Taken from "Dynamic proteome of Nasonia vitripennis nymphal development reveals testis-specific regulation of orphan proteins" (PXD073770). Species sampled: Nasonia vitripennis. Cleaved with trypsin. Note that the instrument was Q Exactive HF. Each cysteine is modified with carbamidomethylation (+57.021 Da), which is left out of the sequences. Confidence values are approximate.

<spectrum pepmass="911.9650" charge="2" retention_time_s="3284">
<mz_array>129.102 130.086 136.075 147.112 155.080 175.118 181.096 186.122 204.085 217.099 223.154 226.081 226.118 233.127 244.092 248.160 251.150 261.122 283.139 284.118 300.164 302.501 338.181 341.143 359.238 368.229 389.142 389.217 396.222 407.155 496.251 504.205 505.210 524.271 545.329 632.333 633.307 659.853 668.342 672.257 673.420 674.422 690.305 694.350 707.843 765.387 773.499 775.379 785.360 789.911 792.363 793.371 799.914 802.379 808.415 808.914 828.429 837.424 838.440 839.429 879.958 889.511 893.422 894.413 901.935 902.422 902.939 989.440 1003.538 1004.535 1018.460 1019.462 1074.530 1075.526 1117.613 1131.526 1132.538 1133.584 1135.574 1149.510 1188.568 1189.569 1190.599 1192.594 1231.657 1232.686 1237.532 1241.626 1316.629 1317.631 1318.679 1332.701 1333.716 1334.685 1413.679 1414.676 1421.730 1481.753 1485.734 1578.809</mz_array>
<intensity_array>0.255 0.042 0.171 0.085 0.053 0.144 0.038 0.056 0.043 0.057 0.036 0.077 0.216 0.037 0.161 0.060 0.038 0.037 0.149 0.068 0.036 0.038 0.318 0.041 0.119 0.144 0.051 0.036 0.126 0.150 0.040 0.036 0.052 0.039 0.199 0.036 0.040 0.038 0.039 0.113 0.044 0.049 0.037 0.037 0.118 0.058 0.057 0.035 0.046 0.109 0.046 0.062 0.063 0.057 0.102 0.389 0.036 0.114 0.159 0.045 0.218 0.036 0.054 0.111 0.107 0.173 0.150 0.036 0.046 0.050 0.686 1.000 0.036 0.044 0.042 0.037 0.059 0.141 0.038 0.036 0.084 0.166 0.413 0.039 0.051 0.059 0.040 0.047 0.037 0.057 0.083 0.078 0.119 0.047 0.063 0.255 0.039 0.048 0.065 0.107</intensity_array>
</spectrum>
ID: M[Oxidation]PPYKGPSAIAGALDYR - 99%
Modifications: oxidation on M1
Elemental formula: C82H127N21O24S
Calculated mass: 1821.9084 Da
Matched intensity: 24%
Cleavages seen: 10 of 16
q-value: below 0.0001
Precursor neutral mass: 1821.915 Da
Residues the ladder does not order: P7-I10, G12-D15
Fragment annotation: 136.075 [imm Y]; 175.118 [y1]; 181.096 [b2-CH4SO]; 217.099 [a2]; 338.181 [y2]; 389.217 [int PYK]; 505.210 [b4]; 633.307 [b5]; 659.853 [y13++]; 694.350 [y6]; 765.387 [y7]; 789.911 [y15++]; 838.440 [y16++]; 879.958 [prec-CH4SO++]; 902.939 [prec-H2O++]; 1133.584 [y11]; 1190.599 [y12]; 1421.730 [b15-CH4SO]; 1481.753 [y14]; 1485.734 [b15]; 1578.809 [y15]
Likely also present: QDYPQGIPECGTDALR [z=2] - 244.092 [b2]; 359.238 [y3]; 407.155 [b3]; 504.205 [b4]; 632.333 [y6]; 792.363 [y7]; 1018.460 [y9]; 1188.568 [y11]; 1316.629 [y12]; 1413.679 [y13]